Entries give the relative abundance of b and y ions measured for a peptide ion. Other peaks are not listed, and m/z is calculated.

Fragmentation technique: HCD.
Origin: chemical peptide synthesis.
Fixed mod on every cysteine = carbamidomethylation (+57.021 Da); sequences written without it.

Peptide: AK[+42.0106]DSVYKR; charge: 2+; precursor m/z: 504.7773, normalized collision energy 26
175.1190  140 [y1]
242.1499  510 [b2]
303.2139  20 [y2]
357.1768  130 [b3]
384.2060  40 [y6 2+]
466.2773  150 [y3]
469.2587  340 [y7 2+]
565.3456  80 [y4]
652.3777  310 [y5]
767.4046  1000 [y6]

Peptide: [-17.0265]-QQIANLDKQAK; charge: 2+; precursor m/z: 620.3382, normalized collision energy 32
147.1128  340 [y1]
218.1499  250 [y2]
240.0979  750 [b2]
346.2085  190 [y3]
351.7109  20 [y6 2+]
353.1819  1000 [b3]
408.7323  130 [y7 2+]
424.2191  310 [b4]
444.2509  370 [y8 2+]
447.7376  10 [b8 2+]
474.3035  360 [y4]
500.7929  230 [y9 2+]
538.2620  110 [b5]
589.3304  390 [y5]
651.3461  160 [b6]
702.4145  300 [y6]
766.3730  20 [b7]
816.4574  430 [y7]
887.4945  460 [y8]
1000.5786  70 [y9]
1022.5266  50 [b9]
1093.5636  40 [b10]

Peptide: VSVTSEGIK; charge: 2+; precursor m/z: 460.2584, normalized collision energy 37
147.1128  320 [y1]
187.1077  530 [b2]
260.1969  150 [y2]
317.2183  680 [y3]
446.2609  220 [y4]
533.2930  460 [y5]
634.3406  1000 [y6]
733.4091  480 [y7]
820.4411  780 [y8]

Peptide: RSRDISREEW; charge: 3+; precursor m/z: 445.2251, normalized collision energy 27
200.6244  135 [b3 2+]
205.0972  315 [y1]
244.1404  22 [b2]
258.1379  1000 [b4 2+]
314.6799  34 [b5 2+]
436.2465  67 [b7 2+]
500.7678  34 [b8 2+]
515.2685  34 [b4]
565.2891  101 [b9 2+]
589.2834  146 [y9 2+]
619.2834  34 [y4]
706.3155  191 [y5]
819.3995  393 [y6]
934.4265  56 [y7]

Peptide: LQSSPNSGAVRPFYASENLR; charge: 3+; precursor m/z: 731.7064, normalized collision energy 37
175.1190  300 [y1]
242.1499  430 [b2]
288.2030  60 [y2]
329.1819  80 [b3]
402.2459  170 [y3]
531.2885  20 [y4]
548.7747  20 [y9 2+]
618.3206  100 [y5]
626.8253  40 [y10 2+]
676.3595  50 [y11 2+]
689.3577  90 [y6]
711.8781  40 [y12 2+]
740.3888  150 [y13 2+]
783.9048  230 [y14 2+]
831.9153  20 [b16 2+]
840.9263  190 [y15 2+]
852.4210  60 [y7]
889.4526  820 [y16 2+]
932.9686  240 [y17 2+]
953.4581  20 [b18 2+]
976.4847  1000 [y18 2+]
999.4894  40 [y8]
1040.5139  40 [y19 2+]
1096.5422  420 [y9]
1575.7914  10 [b15]

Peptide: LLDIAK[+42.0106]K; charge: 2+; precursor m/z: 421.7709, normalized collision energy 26
147.1128  40 [y1]
227.1754  200 [b2]
317.2183  120 [y2]
342.2024  90 [b3]
365.2289  30 [y6 2+]
388.2554  140 [y3]
501.3395  140 [y4]
616.3665  1000 [y5]
729.4505  240 [y6]

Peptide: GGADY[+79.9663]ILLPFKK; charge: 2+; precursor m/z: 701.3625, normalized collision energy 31
115.0502  20 [b2]
147.1128  60 [y1]
186.0873  60 [b3]
275.2078  110 [y2]
301.1143  80 [b4]
422.2762  50 [y3]
519.3289  1000 [y4]
544.1439  140 [b5]
551.3090  30 [y8 2+]
608.8225  90 [y9 2+]
632.4130  310 [y5]
644.3411  80 [y10 2+]
657.2280  140 [b6]
672.8518  30 [y11 2+]
745.4971  210 [y6]
770.3121  180 [b7]
858.5811  140 [y7]
883.3961  70 [b8]
1101.6108  70 [y8]
1216.6377  60 [y9]

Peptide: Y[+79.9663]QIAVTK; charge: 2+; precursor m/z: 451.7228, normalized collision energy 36
147.1128  330 [y1]
248.1605  1000 [y2]
347.2289  240 [y3]
372.0955  430 [b2]
418.2660  420 [y4]
485.1796  80 [b3]
531.3501  260 [y5]
659.4086  30 [y6]

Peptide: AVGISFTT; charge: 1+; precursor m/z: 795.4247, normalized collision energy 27
120.0655  10 [y1]
171.1128  290 [b2]
221.1132  520 [y2]
228.1343  1000 [b3]
341.2183  600 [b4]
368.1816  170 [y3]
428.2504  520 [b5]
455.2137  200 [y4]
568.2977  70 [y5]
575.3188  490 [b6]
625.3192  190 [y6]
676.3665  380 [b7]
724.3876  40 [y7]

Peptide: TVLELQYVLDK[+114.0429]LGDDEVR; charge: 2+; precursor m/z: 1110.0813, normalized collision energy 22
175.1190  250 [y1]
201.1234  70 [b2]
274.1874  130 [y2]
403.2299  170 [y3]
443.2500  190 [b4]
518.2569  220 [y4]
556.3341  220 [b5]
633.2839  180 [y5]
684.3926  340 [b6]
690.3053  1000 [y6]
803.3893  410 [y7]
847.4560  320 [b7]
888.9600  260 [y14 2+]
946.5244  490 [b8]
953.4813  100 [y15 2+]
1010.0233  390 [y16 2+]
1045.5272  470 [y8]
1059.6085  230 [b9]
1160.5542  670 [y9]
1174.6354  240 [b10]
1273.6383  720 [y10]
1372.7067  360 [y11]
1416.7733  130 [b11]
1529.8574  310 [b12]
1535.7700  390 [y12]
1663.8286  140 [y13]

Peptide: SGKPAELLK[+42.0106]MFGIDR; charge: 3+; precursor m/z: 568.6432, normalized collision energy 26
175.1190  70 [y1]
273.1557  80 [b3]
285.6477  20 [b6 2+]
290.1459  70 [y2]
304.1635  110 [y5 2+]
342.1898  50 [b7 2+]
369.6838  70 [y6 2+]
398.7318  20 [b8 2+]
403.2299  80 [y3]
454.7366  220 [y7 2+]
460.2514  590 [y4]
483.7846  390 [b9 2+]
511.2786  80 [y8 2+]
549.3048  50 [b10 2+]
567.8206  10 [y9 2+]
570.2882  170 [b6]
607.3198  860 [y5]
683.3723  460 [b7]
716.3868  50 [y12 2+]
738.3604  1000 [y6]
796.4564  290 [b8]
908.4658  450 [y7]
966.5618  260 [b9]
1021.5499  60 [y8]
1097.6023  100 [b10]